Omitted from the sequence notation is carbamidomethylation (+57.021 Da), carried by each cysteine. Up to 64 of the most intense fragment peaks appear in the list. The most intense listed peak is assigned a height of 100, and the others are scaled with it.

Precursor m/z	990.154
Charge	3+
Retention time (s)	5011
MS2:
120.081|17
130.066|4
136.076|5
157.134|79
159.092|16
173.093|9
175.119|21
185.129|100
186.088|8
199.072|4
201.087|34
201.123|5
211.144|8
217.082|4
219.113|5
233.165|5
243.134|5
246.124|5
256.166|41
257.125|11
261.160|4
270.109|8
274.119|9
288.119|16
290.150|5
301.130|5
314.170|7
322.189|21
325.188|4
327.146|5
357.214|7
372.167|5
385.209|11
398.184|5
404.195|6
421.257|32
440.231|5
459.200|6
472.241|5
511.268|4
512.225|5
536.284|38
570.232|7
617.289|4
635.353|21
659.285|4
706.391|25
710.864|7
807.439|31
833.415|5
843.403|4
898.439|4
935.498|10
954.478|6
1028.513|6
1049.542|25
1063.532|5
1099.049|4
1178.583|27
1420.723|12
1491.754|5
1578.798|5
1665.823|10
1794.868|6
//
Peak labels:
y1 175.119
y2 322.189
y3 421.257
y4 536.284
y5 635.353
y6 706.391
y7 807.439
y8 935.498
y9 1049.542
y10 1178.583
y11 1420.723
y11^2+ 710.864
y12 1491.754
y13 1578.798
y14 1665.823
y14^2+ 833.415
y15 1794.868
y16^2+ 954.478
y18^2+ 1063.532
y19^2+ 1099.049
b2 185.129
b3 256.166
b4 385.209
b5 472.241
b8 843.403
a2 157.134
a4 357.214
int TA 173.093
int NA 186.088
int ES-18 199.072
int AE 201.087
int ES 217.082
int AF 219.113
int FL-28 233.165
int LE 243.134
int SW-28 246.124
int NAA 257.125
int FL 261.160
int AES-18 270.109
int SW 274.119
int AES 288.119
int AAF 290.150
int WN 301.130
int LAE 314.170
int WNA 372.167
int NAAF 404.195
int SWNA 459.200
F immonium 120.081
W immonium 159.092
Sequence: ALAESWNAAFLESSAK(+114.04)ENQTAVDVFR
Confidence: very high, 99%
Other candidates: none
Modified residues: a diglycine remnant of ubiquitin on K16
Formula: C130H198N36O44
Monoisotopic mass: 2967.4363 Da
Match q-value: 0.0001
Protein: GTP-binding protein Rheb (RHEB, Q15382)
Location: 136-161
Precursor neutral mass: 2967.440 Da
Stretches of unproven order: A1-L2, W6-N7, A9-F10

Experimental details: The sample originates from Homo sapiens. Sample details: strain: U2OS; material: cells; treatment: MG132 (proteasome inhibitor); dose: 10 µM; time: 4 h; medium: DMEM with 10% fetal bovine serum; extract: diGly (K-ε-GG) antibody enrichment; fraction: pool P1. Peptides were produced with trypsin as the protease. Recorded with HCD fragmentation (instrument: Q Exactive).